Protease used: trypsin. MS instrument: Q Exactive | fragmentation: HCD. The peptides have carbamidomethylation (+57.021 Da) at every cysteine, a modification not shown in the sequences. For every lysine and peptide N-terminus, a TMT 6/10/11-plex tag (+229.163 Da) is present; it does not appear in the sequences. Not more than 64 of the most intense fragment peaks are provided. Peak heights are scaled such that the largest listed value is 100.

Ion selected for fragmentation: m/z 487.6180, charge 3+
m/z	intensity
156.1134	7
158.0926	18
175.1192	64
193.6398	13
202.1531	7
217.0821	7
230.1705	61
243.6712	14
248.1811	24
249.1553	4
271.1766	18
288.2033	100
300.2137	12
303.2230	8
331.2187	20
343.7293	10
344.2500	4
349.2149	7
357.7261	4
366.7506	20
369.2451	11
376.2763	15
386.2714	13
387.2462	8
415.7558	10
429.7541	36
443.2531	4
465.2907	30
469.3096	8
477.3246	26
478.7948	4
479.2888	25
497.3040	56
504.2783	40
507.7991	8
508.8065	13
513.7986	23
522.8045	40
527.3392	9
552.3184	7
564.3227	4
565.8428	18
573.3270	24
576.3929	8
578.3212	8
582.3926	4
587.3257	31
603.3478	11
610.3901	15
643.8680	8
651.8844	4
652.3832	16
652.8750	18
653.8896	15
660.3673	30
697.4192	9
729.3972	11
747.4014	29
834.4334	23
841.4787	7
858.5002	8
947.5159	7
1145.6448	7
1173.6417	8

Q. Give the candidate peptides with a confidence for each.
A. RQLSSGVSEIR, firm

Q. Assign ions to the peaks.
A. y1-NH3 158.0926; y1 175.1192; b1(2+) 193.6398; int SE 217.0821; intact tag 230.1705; b2-NH3(2+) 249.1553; y2-NH3 271.1766; y2 288.2033; b4-NH3(2+) 349.2149; b4(2+) 357.7261; b1 386.2714; b6(2+) 429.7541; b7(2+) 479.2888; b2-NH3 497.3040; y4 504.2783; b8-H2O(2+) 513.7986; b8(2+) 522.8045; b9-H2O(2+) 578.3212; b9(2+) 587.3257; y5 603.3478; b3-NH3 610.3901; b10(2+) 643.8680; y6 660.3673; b4-NH3 697.4192; y7-H2O 729.3972; y7 747.4014; y8 834.4334; b6-NH3 841.4787; b6 858.5002; y9 947.5159; a9 1145.6448; b9 1173.6417

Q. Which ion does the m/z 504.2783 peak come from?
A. m/z 504.2783 is identified as y4, representing the last 4 residues (SEIR), charge 1+.

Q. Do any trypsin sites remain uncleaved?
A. Number missed: 1, directly after R1.

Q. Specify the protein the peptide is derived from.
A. Heat shock protein beta-1 (HSPB1, P04792), residues 79 to 89.

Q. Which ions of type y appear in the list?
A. y1, y2, y4, y5, y6, y7, y8 and y9.